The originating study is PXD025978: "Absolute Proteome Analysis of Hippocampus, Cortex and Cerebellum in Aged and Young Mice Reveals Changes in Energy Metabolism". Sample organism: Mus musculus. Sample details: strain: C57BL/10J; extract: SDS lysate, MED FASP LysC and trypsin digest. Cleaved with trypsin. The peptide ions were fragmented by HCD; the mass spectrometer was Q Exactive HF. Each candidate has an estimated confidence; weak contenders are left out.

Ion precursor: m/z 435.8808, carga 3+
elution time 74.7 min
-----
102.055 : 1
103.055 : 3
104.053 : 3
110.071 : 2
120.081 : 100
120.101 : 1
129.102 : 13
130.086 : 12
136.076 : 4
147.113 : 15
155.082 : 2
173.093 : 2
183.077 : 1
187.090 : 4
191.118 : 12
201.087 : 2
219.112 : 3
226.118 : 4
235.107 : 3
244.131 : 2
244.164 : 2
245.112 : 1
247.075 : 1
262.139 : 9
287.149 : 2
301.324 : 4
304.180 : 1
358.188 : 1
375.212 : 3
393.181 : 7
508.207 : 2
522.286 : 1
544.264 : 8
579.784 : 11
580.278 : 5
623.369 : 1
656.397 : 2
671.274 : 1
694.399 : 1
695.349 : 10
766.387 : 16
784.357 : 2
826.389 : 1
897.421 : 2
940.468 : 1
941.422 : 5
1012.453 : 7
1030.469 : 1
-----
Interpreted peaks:
147.113 y1
262.139 y2
393.181 y3
508.207 y4
671.274 y5
784.357 y6
940.468 y7
544.264 y8(2+)
579.784 y9(2+)
219.112 b2
522.286 b4
129.102 y1-18
130.086 y1-17
244.131 y2-18
245.112 y2-17
191.118 a2
247.075 int DM
375.212 int AFR
104.053 immonium M
120.081 immonium F
136.076 immonium Y
First choice: FAFRIYDMDK, 99%
Chemical formula: C61H88N14O16S
Calculated mass: 1304.6223 Da
Precursor mass error: -1.4 ppm
Share of listed intensity explained: 70%
Neutral mass: 1304.621 Da
Order taken from the database: none